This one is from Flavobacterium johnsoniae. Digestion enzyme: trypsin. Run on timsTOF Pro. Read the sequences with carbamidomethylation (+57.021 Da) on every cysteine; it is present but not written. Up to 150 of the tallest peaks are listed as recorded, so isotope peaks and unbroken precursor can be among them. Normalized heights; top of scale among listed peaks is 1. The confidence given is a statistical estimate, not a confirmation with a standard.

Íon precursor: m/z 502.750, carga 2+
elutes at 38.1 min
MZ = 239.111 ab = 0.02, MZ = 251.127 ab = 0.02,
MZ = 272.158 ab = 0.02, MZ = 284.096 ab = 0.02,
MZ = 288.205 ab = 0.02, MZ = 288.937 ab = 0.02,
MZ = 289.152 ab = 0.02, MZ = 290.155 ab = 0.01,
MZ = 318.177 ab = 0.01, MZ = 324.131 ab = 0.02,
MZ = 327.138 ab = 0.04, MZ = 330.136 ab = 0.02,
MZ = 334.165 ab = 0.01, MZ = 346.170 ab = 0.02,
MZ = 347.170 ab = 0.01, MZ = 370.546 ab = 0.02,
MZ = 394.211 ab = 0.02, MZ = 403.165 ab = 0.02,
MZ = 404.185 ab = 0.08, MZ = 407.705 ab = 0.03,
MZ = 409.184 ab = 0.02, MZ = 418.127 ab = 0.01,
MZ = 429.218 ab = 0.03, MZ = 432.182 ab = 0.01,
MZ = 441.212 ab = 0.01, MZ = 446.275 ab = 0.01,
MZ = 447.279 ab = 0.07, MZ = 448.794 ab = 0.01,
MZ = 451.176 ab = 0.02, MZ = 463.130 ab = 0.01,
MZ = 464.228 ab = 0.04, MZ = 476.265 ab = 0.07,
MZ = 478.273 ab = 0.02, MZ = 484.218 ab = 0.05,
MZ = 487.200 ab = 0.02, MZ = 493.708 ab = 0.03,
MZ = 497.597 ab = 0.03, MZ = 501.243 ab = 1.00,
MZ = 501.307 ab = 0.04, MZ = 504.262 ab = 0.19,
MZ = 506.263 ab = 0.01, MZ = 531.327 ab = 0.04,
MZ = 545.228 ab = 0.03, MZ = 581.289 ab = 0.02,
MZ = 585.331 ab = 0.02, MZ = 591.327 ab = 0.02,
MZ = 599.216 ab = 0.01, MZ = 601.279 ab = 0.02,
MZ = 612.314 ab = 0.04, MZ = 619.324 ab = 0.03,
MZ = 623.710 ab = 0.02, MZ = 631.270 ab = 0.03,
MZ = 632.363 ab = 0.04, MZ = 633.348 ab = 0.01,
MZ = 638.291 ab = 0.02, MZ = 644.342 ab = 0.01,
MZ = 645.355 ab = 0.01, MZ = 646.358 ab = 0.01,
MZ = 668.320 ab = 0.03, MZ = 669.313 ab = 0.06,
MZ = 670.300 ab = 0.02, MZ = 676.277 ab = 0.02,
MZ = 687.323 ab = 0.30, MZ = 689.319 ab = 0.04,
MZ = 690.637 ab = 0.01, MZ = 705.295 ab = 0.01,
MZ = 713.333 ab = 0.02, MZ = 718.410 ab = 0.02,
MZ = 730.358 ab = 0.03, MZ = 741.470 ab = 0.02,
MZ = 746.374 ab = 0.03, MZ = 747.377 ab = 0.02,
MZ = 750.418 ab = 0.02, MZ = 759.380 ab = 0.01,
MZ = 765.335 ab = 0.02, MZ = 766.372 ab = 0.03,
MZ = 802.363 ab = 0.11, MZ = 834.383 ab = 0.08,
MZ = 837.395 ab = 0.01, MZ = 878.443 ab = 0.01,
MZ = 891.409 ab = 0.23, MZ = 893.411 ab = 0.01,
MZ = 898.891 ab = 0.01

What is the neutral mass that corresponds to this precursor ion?
A neutral mass of 1003.485 Da follows from (m/z − 1.00728) × 2.

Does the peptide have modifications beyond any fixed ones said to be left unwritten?
Negative.

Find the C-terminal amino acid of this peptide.
R, that is, arginine.

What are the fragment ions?
y4 = 404.185, y5++ +P = 251.127, y6 +W = 687.323, y7 +F = 834.383, y8 +G = 891.409, b3 +LGF = 318.177, y3-NH3 = 330.136, y5-NH3 = 484.218, y6-H2O = 669.313, y6-NH3 = 670.300, y7-NH3++ = 409.184

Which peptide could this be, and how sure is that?
LGFWPGGDR (confidence 99%)

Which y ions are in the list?
y4, y5, y6, y7 and y8.

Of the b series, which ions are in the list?
b3.

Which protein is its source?
Phosphoenolpyruvate carboxylase (SAMN05444388_11547, A0A1M5UYW8), residues 238 to 246 (other genes whose proteins hold it: 1).